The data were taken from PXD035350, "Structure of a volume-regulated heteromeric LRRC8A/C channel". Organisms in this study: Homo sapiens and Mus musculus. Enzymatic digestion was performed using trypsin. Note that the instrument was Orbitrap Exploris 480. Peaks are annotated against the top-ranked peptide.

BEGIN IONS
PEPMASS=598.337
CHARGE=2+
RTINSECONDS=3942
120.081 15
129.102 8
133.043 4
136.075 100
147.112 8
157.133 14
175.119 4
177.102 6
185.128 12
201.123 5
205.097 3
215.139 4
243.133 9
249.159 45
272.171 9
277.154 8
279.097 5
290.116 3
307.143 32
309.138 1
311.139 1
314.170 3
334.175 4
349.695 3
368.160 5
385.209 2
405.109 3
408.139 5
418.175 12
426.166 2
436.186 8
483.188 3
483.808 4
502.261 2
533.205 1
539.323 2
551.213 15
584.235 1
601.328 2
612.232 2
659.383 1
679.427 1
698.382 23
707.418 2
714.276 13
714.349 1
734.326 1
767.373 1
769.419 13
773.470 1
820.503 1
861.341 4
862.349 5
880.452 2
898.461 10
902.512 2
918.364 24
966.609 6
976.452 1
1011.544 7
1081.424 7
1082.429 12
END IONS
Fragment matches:
- y1, 175.119
- y2, 272.171
- y4, 502.261
- y5, 601.328
- y6, 698.382
- y6^2, 349.695
- y7, 769.419
- y7^2, 385.209
- y8, 898.461
- y9, 1011.544
- b2, 185.128
- y8-18, 880.452
- a2, 157.133
Assignment: AILEAPVTEPR, very strong, 99%
Molecular formula: C53H90N14O17
Calculated monoisotopic mass: 1194.6608 Da
Matched intensity: 20%
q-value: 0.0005
Neutral mass: 1194.659 Da
Cleavage: one end was not made by the enzyme